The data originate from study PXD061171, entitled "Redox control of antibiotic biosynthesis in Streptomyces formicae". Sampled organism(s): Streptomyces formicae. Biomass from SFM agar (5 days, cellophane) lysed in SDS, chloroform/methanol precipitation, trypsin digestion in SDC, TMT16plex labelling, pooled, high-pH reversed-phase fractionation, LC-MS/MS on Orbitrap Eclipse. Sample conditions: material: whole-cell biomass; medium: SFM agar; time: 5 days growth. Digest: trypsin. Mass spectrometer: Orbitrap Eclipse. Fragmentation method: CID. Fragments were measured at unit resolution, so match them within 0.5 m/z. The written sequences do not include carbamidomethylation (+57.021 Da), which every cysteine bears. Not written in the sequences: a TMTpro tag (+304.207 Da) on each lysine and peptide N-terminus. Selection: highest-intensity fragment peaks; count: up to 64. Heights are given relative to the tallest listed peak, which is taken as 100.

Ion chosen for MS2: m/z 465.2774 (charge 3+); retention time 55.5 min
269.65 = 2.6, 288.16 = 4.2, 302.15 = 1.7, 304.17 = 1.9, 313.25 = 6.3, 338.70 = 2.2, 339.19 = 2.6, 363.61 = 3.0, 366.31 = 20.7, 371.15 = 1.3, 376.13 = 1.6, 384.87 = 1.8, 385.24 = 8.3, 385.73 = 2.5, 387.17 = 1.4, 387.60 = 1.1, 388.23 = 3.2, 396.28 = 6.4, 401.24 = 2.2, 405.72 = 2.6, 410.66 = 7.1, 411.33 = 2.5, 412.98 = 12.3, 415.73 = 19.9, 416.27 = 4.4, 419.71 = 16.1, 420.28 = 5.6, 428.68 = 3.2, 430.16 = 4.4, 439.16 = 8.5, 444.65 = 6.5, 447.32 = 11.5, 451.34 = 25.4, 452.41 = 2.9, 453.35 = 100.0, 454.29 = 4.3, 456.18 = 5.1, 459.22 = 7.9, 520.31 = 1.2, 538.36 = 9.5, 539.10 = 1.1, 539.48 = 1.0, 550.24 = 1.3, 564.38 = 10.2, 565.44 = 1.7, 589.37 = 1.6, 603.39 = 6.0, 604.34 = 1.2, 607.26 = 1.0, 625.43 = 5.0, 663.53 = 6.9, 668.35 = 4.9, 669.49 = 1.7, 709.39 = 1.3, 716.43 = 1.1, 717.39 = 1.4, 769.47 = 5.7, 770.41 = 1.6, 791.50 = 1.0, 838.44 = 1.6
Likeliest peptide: LSYTSSK - very likely, 90%
Mods: only the fixed ones | Mass error: -0.4 ppm | Share of listed intensity explained: 23% | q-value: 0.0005 | Source protein: Probable cytosol aminopeptidase (pepA, A0A291Q6F0) | Species: Streptomyces formicae | Observed mass: 1392.810 Da | Order not shown by the fragments: L1-Y3
Annotated peaks: y2++ at 269.65 | y3++ at 313.25 | b4++ at 385.24 | b5-H2O++ at 419.71 | y1+ at 451.34 | y1+ isotope at 452.41 | y2+ at 538.36 | y3+ at 625.43 | b3+ at 668.35 | b3+ isotope at 669.49 | b4+ at 769.47 | b4+ isotope at 770.41